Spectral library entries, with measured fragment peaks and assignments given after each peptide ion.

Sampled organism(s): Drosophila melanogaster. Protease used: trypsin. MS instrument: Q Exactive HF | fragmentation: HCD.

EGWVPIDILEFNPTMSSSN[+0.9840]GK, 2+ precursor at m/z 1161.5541
<peaks>
183.150, 17.9%;
187.087, 13.7%;
204.134, 15.3% (y2+);
211.145, 5.3%;
226.118, 11.9%;
240.097, 13.4%;
241.082, 4.9%;
243.134, 13.7%;
244.093, 4.5%;
244.129, 4.3%;
245.077, 5.3%;
258.109, 20.7%;
259.092, 5.0%;
261.156, 23.7%;
272.122, 20.1%;
302.756, 7.8%;
314.171, 6.7%;
319.161, 10.4% (y3+);
326.171, 50.0% (int PID);
327.143, 5.6%;
339.203, 12.8%;
355.137, 26.8% (b3-H2O+);
356.145, 6.4%;
367.198, 22.8%;
369.142, 13.2%;
371.193, 11.6%;
372.186, 11.9%;
373.150, 84.8% (b3+);
385.208, 14.4%;
387.149, 23.8%;
390.197, 22.3%;
411.262, 6.3%;
439.257, 21.3% (int PIDI);
442.226, 4.5%;
454.215, 5.5% (b4-H2O+);
472.221, 16.1% (b4+);
484.207, 4.5%;
493.228, 5.6% (y5+);
496.240, 21.0%;
498.186, 5.9%;
500.239, 5.3%;
501.234, 6.1%;
514.252, 16.9%;
516.194, 4.6%;
519.242, 40.3%;
529.227, 5.3%;
552.347, 9.8%;
578.293, 5.0%;
580.262, 14.5% (y6+);
612.262, 4.5%;
613.255, 4.9%;
624.301, 6.1%;
625.292, 11.7%;
629.286, 21.6%;
630.276, 36.1%;
642.315, 20.9%;
647.302, 53.9%;
681.381, 15.9% (int PIDILE);
700.314, 4.8%;
706.275, 11.3%;
711.303, 6.3% (y7+);
753.346, 14.4%;
754.324, 9.2%;
758.323, 8.6%;
758.939, 6.8%;
771.352, 31.2%;
776.345, 37.0%;
805.390, 5.0%;
828.451, 5.0%;
889.425, 24.2%;
890.454, 20.0%;
891.426, 4.9%;
900.391, 23.0%;
909.400, 60.4% (y9+);
910.414, 15.4%;
942.507, 9.2%;
957.581, 5.7%;
960.457, 23.3%;
1023.433, 25.7% (y10+);
1024.465, 5.8%;
1031.505, 12.0%;
1032.490, 5.8%;
1125.505, 10.7%;
1126.516, 11.8%;
1142.534, 95.8%;
1143.534, 100.0%;
1170.507, 21.4% (y11+);
1194.577, 14.6%;
1250.691, 5.6%;
1299.562, 27.3% (y12+);
1300.584, 13.8%;
1412.639, 32.7% (y13+);
1413.661, 13.0%;
1525.727, 12.0% (y14+);
1640.737, 13.4% (y15+);
1647.740, 6.0%;
1648.774, 5.6%;
1832.892, 6.2% (y17-H2O+);
1833.859, 4.6% (y17-NH3+);
1850.891, 55.2% (y17+)
</peaks>
Confidence in the match: 99%